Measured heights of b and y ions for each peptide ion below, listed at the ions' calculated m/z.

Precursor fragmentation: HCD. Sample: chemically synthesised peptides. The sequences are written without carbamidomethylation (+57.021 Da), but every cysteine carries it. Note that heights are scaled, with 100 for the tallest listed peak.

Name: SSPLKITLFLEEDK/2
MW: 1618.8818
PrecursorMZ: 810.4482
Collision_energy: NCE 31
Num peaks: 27
147.1128 20 y(1)
175.0713 3 b(2)
262.1397 30 y(2)
272.1241 11 b(3)
385.2082 19 b(4)
391.1823 16 y(3)
513.3031 7 b(5)
520.2249 21 y(4)
618.3477 27 y(10) 2+
626.3872 21 b(6)
633.3090 22 y(5)
674.8898 6 y(11) 2+
723.4161 96 y(12) 2+
727.4349 9 b(7)
766.9321 14 y(13) 2+
780.3774 29 y(6)
840.5189 8 b(8)
893.4615 25 y(7)
987.5873 9 b(9)
994.5092 90 y(8)
1100.6714 3 b(10)
1107.5933 100 y(9)
1229.7140 2 b(11)
1235.6882 46 y(10)
1348.7722 12 y(11)
1445.8250 6 y(12)
1473.7836 2 b(13)

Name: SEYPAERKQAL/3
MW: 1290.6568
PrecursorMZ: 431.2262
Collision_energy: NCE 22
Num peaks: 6
217.0819 20 b(2)
380.1452 2 b(3)
408.2403 1 y(7) 2+
456.7667 41 y(8) 2+
538.2984 100 y(9) 2+
602.8196 8 y(10) 2+

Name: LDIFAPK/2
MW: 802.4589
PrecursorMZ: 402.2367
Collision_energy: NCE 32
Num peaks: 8
147.1128 11 y(1)
229.1183 26 b(2)
244.1656 100 y(2)
315.2027 26 y(3)
342.2024 1 b(3)
462.2711 17 y(4)
575.3552 17 y(5)
690.3821 28 y(6)

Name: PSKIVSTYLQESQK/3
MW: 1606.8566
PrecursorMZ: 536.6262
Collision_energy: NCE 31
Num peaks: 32
147.1128 12 y(1)
157.0972 3 b(3) 2+
185.0921 4 b(2)
263.1734 3 b(5) 2+
275.1714 7 y(2)
306.6894 2 b(6) 2+
310.1559 6 y(5) 2+
313.1870 16 b(3)
357.2133 5 b(7) 2+
362.2034 29 y(3)
366.6980 14 y(6) 2+
426.2711 13 b(4)
438.7449 8 b(8) 2+
448.2296 8 y(7) 2+
491.2460 49 y(4)
495.2870 4 b(9) 2+
498.7535 1 y(8) 2+
525.3395 17 b(5)
559.3162 3 b(10) 2+
612.3715 9 b(6)
619.3046 97 y(5)
712.3932 2 y(12) 2+
713.4192 19 b(7)
732.3887 100 y(6)
755.9092 5 y(13) 2+
876.4825 26 b(8)
895.4520 31 y(7)
989.5666 6 b(9)
996.4996 7 y(8)
1083.5317 7 y(9)
1182.6001 3 y(10)
1295.6842 1 y(11)

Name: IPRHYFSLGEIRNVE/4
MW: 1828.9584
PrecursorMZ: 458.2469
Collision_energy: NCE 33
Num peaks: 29
148.0604 89 y(1)
211.1441 3 b(2)
247.1288 6 y(2)
252.6557 6 b(4) 2+
301.1608 3 b(7) 3+
334.1874 32 b(5) 2+
367.2452 7 b(3)
407.7216 45 b(6) 2+
451.2376 100 b(7) 2+
490.6053 25 b(12) 3+
504.3041 60 b(4)
507.7796 22 b(8) 2+
517.2729 34 y(4)
528.6196 37 b(13) 3+
536.2903 35 b(9) 2+
561.6423 2 b(14) 3+
600.8116 16 b(10) 2+
630.3569 19 y(5)
657.3537 4 b(11) 2+
667.3674 34 b(5)
735.4042 11 b(12) 2+
759.3995 4 y(6)
792.4257 59 b(13) 2+
814.4359 11 b(6)
816.4210 3 y(7)
901.4679 16 b(7)
1014.5519 2 b(8)
1071.5735 3 b(9)
1200.6160 1 b(10)

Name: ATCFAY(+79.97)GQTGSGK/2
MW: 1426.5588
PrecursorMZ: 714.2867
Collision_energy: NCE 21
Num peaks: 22
173.0921 3 b(2)
204.1343 6 y(2)
291.1663 5 y(3)
333.1227 19 b(3)
348.1878 9 y(4)
449.2354 9 y(5)
480.1911 12 b(4)
548.2289 1 y(10) 2+
551.2283 10 b(5)
577.2940 3 y(6)
628.2443 100 y(11) 2+
634.3155 26 y(7)
678.7681 12 y(12) 2+
794.2579 12 b(6)
877.3452 35 y(8)
948.3823 46 y(9)
979.3380 5 b(8)
1080.3856 5 b(9)
1095.4507 42 y(10)
1137.4071 1 b(10)
1224.4391 3 b(11)
1255.4813 5 y(11)

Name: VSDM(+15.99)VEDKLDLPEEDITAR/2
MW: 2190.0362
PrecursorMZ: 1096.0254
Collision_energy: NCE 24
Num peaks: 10
792.3080 25 b(7)
930.4527 100 y(8)
945.4617 50 y(16) 2+
1002.9752 25 y(17) 2+
1043.5367 50 y(9)
1148.5140 50 b(10)
1158.5637 50 y(10)
1261.5980 50 b(11)
1271.6478 25 y(11)
1399.7427 25 y(12)

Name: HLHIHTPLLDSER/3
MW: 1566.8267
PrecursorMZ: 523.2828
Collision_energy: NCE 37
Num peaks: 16
175.1190 49 y(1)
251.1503 66 b(2)
319.6797 25 b(5) 2+
370.2036 50 b(6) 2+
388.2092 23 b(3)
391.1936 51 y(3)
415.2243 14 y(7) 2+
501.2932 23 b(4)
506.2205 30 y(4)
619.3046 65 y(5)
638.3521 5 b(5)
732.3887 37 y(6)
829.4414 100 y(7)
930.4891 14 y(8)
949.5366 11 b(8)
1067.5480 9 y(9)

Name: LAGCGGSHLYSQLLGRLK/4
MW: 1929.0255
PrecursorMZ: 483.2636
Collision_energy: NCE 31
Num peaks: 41
147.1128 8 y(1)
185.1284 39 b(2)
242.1499 5 b(3)
260.1969 3 y(2)
293.7054 14 y(5) 2+
350.2474 7 y(6) 2+
370.6609 2 b(8) 2+
402.1806 1 b(4)
414.2767 2 y(7) 2+
416.2980 2 y(3)
427.2029 2 b(9) 2+
457.7927 6 y(8) 2+
473.3195 83 y(4)
491.2842 2 y(13) 3+
508.7346 2 b(10) 2+
510.2913 7 y(14) 3+
516.2235 2 b(6)
539.3244 6 y(9) 2+
552.2505 5 b(11) 2+
563.6349 31 y(15) 3+
582.6420 24 y(16) 3+
586.4035 100 y(5)
595.8664 5 y(10) 2+
606.3210 12 y(17) 3+
616.2798 6 b(12) 2+
664.3959 9 y(11) 2+
699.4875 42 y(6)
707.9119 6 y(12) 2+
736.4226 14 y(13) 2+
740.3145 5 b(8)
764.9333 99 y(14) 2+
827.5461 8 y(7)
835.9252 1 b(16) 2+
844.9487 15 y(15) 2+
853.3985 1 b(9)
873.4594 13 y(16) 2+
914.5782 13 y(8)
1077.6415 12 y(9)
1103.4939 2 b(11)
1190.7256 4 y(10)
1231.5525 2 b(12)

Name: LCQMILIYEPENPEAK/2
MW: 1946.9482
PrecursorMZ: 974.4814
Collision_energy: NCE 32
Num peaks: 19
147.1128 8 y(1)
218.1499 16 y(2)
274.1220 30 b(2)
402.1806 63 b(3)
444.2453 70 y(4)
457.2167 10 y(8) 2+
533.2211 47 b(4)
558.2882 27 y(5)
646.3051 24 b(5)
687.3308 4 y(6)
759.3892 14 b(6)
784.3835 100 y(7)
872.4733 4 b(7)
913.4261 22 y(8)
1076.4895 55 y(9)
1189.5735 34 y(10)
1302.6576 41 y(11)
1415.7417 13 y(12)
1546.7821 3 y(13)